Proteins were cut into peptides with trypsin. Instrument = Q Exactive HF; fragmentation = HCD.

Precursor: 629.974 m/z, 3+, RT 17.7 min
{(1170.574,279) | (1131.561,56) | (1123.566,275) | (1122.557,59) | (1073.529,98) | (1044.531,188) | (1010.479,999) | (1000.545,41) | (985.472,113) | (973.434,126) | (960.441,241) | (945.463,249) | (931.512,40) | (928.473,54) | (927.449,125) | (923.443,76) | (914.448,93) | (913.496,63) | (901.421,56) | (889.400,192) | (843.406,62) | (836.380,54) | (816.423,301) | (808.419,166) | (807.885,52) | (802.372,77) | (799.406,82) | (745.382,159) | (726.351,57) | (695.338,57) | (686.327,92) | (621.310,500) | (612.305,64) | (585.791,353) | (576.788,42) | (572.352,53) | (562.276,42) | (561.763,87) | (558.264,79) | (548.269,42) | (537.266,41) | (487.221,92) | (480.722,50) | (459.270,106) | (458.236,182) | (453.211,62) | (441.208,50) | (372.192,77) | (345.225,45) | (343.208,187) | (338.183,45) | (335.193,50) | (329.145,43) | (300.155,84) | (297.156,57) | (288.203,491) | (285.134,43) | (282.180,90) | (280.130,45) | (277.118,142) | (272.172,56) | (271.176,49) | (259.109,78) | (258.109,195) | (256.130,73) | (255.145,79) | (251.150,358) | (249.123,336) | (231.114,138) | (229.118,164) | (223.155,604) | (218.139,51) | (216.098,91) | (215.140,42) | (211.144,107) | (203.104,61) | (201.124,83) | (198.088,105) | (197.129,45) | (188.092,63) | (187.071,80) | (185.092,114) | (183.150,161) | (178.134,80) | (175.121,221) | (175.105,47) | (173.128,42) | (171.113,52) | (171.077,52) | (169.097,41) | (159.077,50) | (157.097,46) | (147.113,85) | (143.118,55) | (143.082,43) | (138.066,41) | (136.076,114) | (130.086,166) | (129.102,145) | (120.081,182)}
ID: EFLDAAAPLASGSHADSTK
Reliability: near certain
Alternative assignments: nothing close
Modified residues: none; Calculated monoisotopic mass: 1886.9010 Da; Explained intensity: 32%; Observed mass: 1886.900 Da; Order taken from the database: E1-F2, L3-A6, G12-D16, S17-T18
Ion assignments: 147.113 [y1+], 335.193 [y3+], 802.372 [y8+], 889.400 [y9+], 960.441 [y10+], 480.722 [y10++], 1073.529 [y11+], 537.266 [y11++], 1170.574 [y12+], 585.791 [y12++], 621.310 [y13++], 277.118 [b2+], 928.473 [b9+], 129.102 [y1-H2O+], 130.086 [y1-NH3+], 576.788 [y12-H2O++], 612.305 [y13-H2O++], 259.109 [b2-H2O+], 372.192 [b3-H2O+], 487.221 [b4-H2O+], 249.123 [a2+], 198.088 [internal-ASG-H2O], 216.098 [internal-ASG], 258.109 [internal-DAA], 282.180 [internal-APL], 300.155 [internal-LDA], 329.145 [internal-DAAA], 120.081 [immonium F]
Another precursor seems to contribute: HISDLYEDLR [z=2] - 251.150 [b2+], 288.203 [y2+], 338.183 [b3+], 453.211 [b4+], 695.338 [y5+], 808.419 [y6+], 923.443 [y7+], 1010.479 [y8+], 1123.566 [y9+]